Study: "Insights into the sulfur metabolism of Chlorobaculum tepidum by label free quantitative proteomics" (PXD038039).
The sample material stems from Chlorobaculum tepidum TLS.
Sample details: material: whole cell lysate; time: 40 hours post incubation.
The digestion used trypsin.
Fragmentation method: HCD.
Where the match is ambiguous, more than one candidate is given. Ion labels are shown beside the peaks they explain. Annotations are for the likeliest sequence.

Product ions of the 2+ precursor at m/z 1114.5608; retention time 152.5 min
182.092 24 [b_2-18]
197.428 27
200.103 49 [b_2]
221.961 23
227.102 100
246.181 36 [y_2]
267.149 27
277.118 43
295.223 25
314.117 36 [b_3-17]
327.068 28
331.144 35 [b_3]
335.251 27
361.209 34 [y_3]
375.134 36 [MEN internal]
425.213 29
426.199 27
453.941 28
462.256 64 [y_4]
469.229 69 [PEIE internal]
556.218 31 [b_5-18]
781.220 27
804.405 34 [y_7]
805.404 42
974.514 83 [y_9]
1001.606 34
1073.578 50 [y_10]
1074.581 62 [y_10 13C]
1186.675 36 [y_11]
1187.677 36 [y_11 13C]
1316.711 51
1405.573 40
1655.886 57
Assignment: QAMENPEIEIVGINDLTDVK
Probability: 0.90
Could also be: none
Modifications: none
Chemical formula: C95H158N24O35S
Intensity explained: 53%
Bond coverage: 9 of 19
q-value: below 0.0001
Protein: Glyceraldehyde-3-phosphate dehydrogenase (gapA, Q8KCE2)
Measured neutral mass: 2227.107 Da
Stretches of unproven order: Q1-A2, E4-E9, G12-I13, N14-L16, V19-K20